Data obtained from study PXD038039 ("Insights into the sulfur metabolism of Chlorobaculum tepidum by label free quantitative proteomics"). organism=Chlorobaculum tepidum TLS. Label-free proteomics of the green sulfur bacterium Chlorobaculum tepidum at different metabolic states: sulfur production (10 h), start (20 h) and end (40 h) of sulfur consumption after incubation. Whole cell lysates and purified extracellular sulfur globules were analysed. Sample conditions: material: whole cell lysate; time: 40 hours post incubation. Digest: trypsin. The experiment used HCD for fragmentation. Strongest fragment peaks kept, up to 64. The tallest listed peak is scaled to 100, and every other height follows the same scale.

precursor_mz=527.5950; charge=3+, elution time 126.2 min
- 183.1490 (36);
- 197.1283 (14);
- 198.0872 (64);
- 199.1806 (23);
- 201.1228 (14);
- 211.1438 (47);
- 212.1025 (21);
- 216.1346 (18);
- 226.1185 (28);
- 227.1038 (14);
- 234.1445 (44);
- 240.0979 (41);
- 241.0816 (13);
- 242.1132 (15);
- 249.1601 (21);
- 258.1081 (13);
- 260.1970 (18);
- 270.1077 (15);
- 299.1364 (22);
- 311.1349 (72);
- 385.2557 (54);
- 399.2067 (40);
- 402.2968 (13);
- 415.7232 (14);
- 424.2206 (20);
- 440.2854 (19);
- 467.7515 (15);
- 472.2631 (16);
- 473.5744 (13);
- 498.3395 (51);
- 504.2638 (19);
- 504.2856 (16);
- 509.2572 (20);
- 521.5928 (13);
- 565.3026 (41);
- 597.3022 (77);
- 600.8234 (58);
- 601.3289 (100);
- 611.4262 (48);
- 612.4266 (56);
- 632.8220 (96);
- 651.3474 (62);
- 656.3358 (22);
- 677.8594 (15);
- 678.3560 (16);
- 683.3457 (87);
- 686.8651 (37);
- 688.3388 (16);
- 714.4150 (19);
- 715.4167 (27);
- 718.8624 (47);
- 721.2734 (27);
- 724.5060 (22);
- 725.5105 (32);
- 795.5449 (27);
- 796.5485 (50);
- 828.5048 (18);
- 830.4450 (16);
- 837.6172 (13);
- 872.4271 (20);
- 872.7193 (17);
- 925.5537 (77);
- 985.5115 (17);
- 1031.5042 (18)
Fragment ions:
198.0872: b(3)-H2O
216.1346: y(2)-H2O
234.1445: y(2)
299.1364: b(4)-H2O
472.2631: y(8)-CH4SO++
504.2638: y(8)++
521.5928: precursor-H2O+++
565.3026: y(9)-CH4SO++
597.3022: y(9)++
600.8234: y(10)-CH4SO++
632.8220: y(10)++
651.3474: y(11)-CH4SO++
683.3457: y(11)++
686.8651: y(12)-CH4SO++
718.8624: y(12)++
Likeliest peptide: GSATAWLRDELM[Oxidation]SK
Probability: 0.90
Monoisotopic mass: 1579.7664 Da
Explained intensity: 34%
Cleavages seen: 6 of 13
Taxon: Chlorobaculum tepidum
Residues the ladder does not order: G1-S2, L7-M12, S13-K14
Likely co-fragmented peptide: EQALIIPIR/2 at m/z 526.83, with b(2) 258.1081, y(3) 385.2557, y(4) 498.3395, y(5) 611.4262, y(6) 724.5060, y(7) 795.5449